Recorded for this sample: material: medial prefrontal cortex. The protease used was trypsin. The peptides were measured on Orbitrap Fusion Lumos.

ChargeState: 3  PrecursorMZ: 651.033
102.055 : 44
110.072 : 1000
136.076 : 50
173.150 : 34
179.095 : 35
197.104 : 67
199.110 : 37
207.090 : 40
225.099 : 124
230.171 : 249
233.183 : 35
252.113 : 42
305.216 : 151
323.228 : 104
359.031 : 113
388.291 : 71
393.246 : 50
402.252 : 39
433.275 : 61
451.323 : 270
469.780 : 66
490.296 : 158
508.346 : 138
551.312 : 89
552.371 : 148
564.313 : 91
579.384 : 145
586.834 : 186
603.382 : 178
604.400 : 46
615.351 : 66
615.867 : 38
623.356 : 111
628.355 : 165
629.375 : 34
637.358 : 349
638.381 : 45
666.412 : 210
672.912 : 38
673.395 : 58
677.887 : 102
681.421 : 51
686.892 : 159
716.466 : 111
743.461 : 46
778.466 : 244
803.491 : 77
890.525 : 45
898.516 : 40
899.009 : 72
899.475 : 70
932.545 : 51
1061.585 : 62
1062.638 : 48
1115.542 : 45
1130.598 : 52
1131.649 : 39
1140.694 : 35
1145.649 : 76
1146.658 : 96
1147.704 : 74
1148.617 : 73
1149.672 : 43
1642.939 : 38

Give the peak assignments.
451.323: y1+ +K[TMTpro]
508.346: y2+ +G
579.384: y3+ +A
666.412: y4+ +S
490.296: b2+ +[TMTpro]-GQ
603.382: b3+ +L
716.466: b4+ +L
803.491: b5+ +S
932.545: b6+ +E
1061.585: b7+ +E
1148.617: b8+ +S
1130.598: b8-H2O+
102.055: immonium E
110.072: immonium H
305.216: whole tag

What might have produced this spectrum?
[TMTpro]-GQLLSEESHSAGK[TMTpro], 99%